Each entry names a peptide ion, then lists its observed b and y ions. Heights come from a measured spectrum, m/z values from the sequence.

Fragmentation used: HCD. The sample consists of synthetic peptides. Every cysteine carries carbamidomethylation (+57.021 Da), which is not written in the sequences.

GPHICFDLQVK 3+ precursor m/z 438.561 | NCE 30
#1 602.351 (999) <y5>
#2 487.324 (879) <y4>
#3 565.255 (503) <b5>
#4 246.181 (477) <y2>
#5 292.140 (361) <b3>
#6 147.113 (298) <y1>
#7 749.419 (290) <y6>
#8 827.350 (276) <b7>
#9 405.224 (269) <b4>
#10 374.240 (262) <y3>
#11 712.324 (121) <b6>
#12 414.179 (117) <b7++>
#13 283.131 (97) <b5++>
#14 203.116 (68) <b4++>
#15 940.435 (52) <b8>
#16 1068.493 (30) <b9>
#17 580.300 (22) <y9++>
#18 244.166 (19) <y4++>
#19 155.081 (14) <b2>

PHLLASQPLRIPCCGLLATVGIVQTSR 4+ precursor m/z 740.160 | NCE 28
#1 760.431 (999) <y7>
#2 907.482 (635) <b16++>
#3 850.940 (489) <b15++>
#4 590.326 (284) <y5>
#5 859.500 (217) <y8>
#6 960.547 (211) <y9>
#7 964.024 (175) <b17++>
#8 235.119 (168) <b2>
#9 491.257 (161) <y4>
#10 703.410 (160) <y6>
#11 999.542 (154) <b18++>
#12 175.119 (132) <y1>
#13 1031.584 (119) <y10>
#14 1128.111 (101) <b21++>
#15 747.415 (94) <b7>
#16 700.380 (91) <b19+++>
#17 742.414 (87) <b13++>
#18 822.429 (66) <b14++>
#19 363.199 (66) <y3>
#20 1050.066 (66) <b19++>
#21 1226.737 (64) <b11>
#22 613.872 (59) <b11++>
#23 557.330 (51) <b10++>
#24 532.324 (48) <b5>
#25 643.018 (46) <b17+++>
#26 666.697 (43) <b18+++>
#27 1144.668 (41) <y11>
#28 866.448 (41) <y16++>
#29 374.211 (40) <b7++>
#30 809.438 (38) <y22+++>
#31 348.203 (37) <b3>
#32 461.287 (35) <b4>
#33 567.629 (31) <b15+++>
#34 752.410 (31) <b21+++>
#35 352.208 (31) <y6++>
#36 262.151 (30) <y2>

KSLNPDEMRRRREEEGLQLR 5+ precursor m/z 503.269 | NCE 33
#1 175.119 (999) <y1>
#2 690.692 (834) <y16+++>
#3 728.707 (715) <y17+++>
#4 619.999 (419) <y14+++>
#5 614.317 (268) <b10++>
#6 288.203 (243) <y2>
#7 416.262 (236) <y3>
#8 655.341 (204) <b6>
#9 576.985 (106) <y13+++>
#10 429.237 (99) <y10+++>
#11 565.302 (98) <y9++>
#12 487.251 (96) <y8++>
#13 536.266 (72) <b9++>
#14 329.218 (42) <b3>
#15 216.134 (35) <b2>

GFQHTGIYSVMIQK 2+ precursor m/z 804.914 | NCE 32
#1 275.171 (999) <y2>
#2 1221.572 (959) <b11>
#3 1139.613 (733) <y10>
#4 868.460 (693) <y7>
#5 741.368 (629) <b7>
#6 470.215 (620) <b4>
#7 638.840 (604) <y11++>
#8 147.113 (570) <y1>
#9 388.255 (565) <y3>
#10 628.284 (542) <b6>
#11 1038.565 (491) <y9>
#12 333.156 (423) <b3>
#13 519.296 (416) <y4>
#14 991.463 (399) <b9>
#15 1090.532 (375) <b10>
#16 205.097 (366) <b2>
#17 571.262 (350) <b5>
#18 705.396 (345) <y6>
#19 1334.656 (321) <b12>

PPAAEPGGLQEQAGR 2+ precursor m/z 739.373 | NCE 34
#1 1012.517 (999) <y10>
#2 175.119 (595) <y1>
#3 466.230 (331) <b5>
#4 337.187 (222) <b4>
#5 690.847 (207) <y14++>
#6 1283.634 (174) <y13>
#7 303.178 (168) <y3>
#8 266.150 (158) <b3>
#9 1212.597 (144) <y12>
#10 688.337 (130) <y6>
#11 915.464 (126) <y9>
#12 1141.560 (124) <y11>
#13 506.762 (103) <y10++>
#14 195.113 (100) <b2>
#15 560.279 (84) <y5>

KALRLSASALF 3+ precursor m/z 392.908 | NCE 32
#1 166.086 (999) <y1>
#2 898.547 (425) <b9>
#3 827.510 (234) <b8>
#4 414.259 (158) <b8++>
#5 740.478 (101) <b7>
#6 449.777 (100) <b9++>
#7 370.742 (97) <b7++>
#8 469.325 (53) <b4>
#9 335.224 (28) <b6++>
#10 279.170 (28) <y2>
#11 200.139 (23) <b2>